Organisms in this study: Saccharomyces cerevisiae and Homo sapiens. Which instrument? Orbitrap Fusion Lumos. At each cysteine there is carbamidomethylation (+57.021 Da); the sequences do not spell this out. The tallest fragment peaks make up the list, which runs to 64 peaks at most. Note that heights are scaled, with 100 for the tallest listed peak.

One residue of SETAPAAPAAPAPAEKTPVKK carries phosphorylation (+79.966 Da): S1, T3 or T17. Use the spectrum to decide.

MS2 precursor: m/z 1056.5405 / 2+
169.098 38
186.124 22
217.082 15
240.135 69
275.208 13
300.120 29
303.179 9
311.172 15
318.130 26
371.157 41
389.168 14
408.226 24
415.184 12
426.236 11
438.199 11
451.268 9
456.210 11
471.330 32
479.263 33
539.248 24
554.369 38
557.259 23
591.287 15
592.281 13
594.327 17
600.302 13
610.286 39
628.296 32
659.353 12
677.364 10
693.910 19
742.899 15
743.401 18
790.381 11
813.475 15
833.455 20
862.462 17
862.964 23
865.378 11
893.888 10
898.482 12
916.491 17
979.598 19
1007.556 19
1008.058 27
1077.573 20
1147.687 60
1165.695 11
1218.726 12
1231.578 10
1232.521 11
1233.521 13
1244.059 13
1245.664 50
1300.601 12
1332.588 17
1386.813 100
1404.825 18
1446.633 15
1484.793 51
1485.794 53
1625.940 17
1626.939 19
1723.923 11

On the basis of b7 at 628.296, y11 at 1245.664 and y14 at 1484.793, the site that fits is T17, not T3. With the modification on T17 there is a fit to b7 at 628.296, y11 at 1245.664 and y14 at 1484.793; with it on S1 there is not. The position is T17, as in SETAPAAPAAPAPAEKT[Phospho]PVKK.

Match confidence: high, 99%
Annotation: 275.21: y2, 471.33: y4, 1077.57: y9, 1245.66: y11, 1484.79: y14, 742.90: y14²⁺, 1723.92: y17, 862.46: y17²⁺, 217.08: b2, 318.13: b3, 389.17: b4, 557.26: b6, 628.30: b7, 554.37: y5-H3PO4, 979.60: y9-H3PO4, 1147.69: y11-H3PO4, 1218.73: y12-H3PO4, 1386.81: y14-H3PO4, 693.91: y14-H3PO4²⁺, 1625.94: y17-H3PO4, 813.48: y17-H3PO4²⁺, 300.12: b3-H2O, 371.16: b4-H2O, 539.25: b6-H2O, 610.29: b7-H2O, 600.30: a7, 1007.56: p-H3PO4²⁺, 169.10: int AP, 240.14: int APA, 311.17: int APAA, 408.23: int PAAPA, 426.24: int PAEK, 479.26: int PAAPAA, 594.33: int PAPAEK, 743.40: y14²⁺ M+1, 862.96: y17²⁺ M+1, 1008.06: p-H3PO4²⁺ M+1, 1485.79: y14 M+1, 1626.94: y17-H3PO4 M+1